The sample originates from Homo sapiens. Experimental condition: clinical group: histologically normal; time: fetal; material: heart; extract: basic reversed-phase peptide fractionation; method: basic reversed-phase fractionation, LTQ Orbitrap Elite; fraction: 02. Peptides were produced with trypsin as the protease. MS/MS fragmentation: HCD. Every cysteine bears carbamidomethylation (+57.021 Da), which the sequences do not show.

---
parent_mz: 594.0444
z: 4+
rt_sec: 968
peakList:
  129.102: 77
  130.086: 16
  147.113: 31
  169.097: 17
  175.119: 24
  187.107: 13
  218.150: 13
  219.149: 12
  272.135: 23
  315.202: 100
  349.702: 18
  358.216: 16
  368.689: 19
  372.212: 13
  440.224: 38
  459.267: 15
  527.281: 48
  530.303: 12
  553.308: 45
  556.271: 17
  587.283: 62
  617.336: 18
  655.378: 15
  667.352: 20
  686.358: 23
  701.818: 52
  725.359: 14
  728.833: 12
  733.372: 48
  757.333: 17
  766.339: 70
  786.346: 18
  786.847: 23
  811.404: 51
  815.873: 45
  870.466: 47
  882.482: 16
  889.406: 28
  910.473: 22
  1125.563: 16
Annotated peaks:
mz,ion
175.119,y1
530.303,y4
587.283,y10²⁺
701.818,y13²⁺
766.339,y14²⁺
815.873,y15²⁺
889.406,y16²⁺
129.102,b2²⁺
372.212,b6²⁺
272.135,y2-NH3
Possible peptides: {"KKTTHFVEGGDAGN[Deamidated]REDQINR": "85%"}
Modifications: deamidation on N14
Elemental formula: C98H157N33O36
Monoisotopic mass: 2372.1469 Da
Explained intensity: 34%
Source protein: Large ribosomal subunit protein uL30 (RPL7, P18124)
Position in protein: 222-242